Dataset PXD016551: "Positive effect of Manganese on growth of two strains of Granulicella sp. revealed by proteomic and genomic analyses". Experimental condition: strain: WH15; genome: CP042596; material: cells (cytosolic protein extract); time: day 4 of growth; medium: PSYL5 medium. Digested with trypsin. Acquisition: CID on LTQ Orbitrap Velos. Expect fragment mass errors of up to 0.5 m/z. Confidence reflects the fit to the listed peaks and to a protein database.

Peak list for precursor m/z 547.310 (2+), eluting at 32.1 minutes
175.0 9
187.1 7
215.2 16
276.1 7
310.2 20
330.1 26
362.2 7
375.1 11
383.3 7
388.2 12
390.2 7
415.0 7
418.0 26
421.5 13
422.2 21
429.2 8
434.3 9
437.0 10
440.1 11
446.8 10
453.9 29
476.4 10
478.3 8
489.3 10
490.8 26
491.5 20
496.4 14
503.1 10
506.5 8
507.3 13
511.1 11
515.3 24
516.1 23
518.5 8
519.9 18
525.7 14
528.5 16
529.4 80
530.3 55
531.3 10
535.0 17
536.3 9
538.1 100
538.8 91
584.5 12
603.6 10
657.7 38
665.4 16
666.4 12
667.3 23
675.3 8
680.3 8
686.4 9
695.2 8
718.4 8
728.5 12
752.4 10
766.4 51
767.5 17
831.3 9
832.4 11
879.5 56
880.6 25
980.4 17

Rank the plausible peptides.
- ITITSSSGLSK [98%]

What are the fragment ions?
- a2, 187.1
- b2, 215.2
- b3-H2O, 310.2
- b4, 429.2
- y10²⁺, 490.8
- y5, 491.5
- p-H2O²⁺, 538.1
- y7, 665.4
- y8, 766.4
- y8 iso1, 767.5
- y9, 879.5
- y9 iso1, 880.6
- y10, 980.4

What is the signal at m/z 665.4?
Ion: y7. m/z: 665.4. Corresponds to the last 7 residues (SSSGLSK), charge 1+.

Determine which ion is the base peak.
mz=538.1; ion=p-H2O²⁺; description=the whole peptide after loss of water

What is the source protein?
Chaperone protein DnaK (dnaK, A0A7W7ZFR0, Granulicella aggregans), residues 493 to 503 (shared; other genes: 1).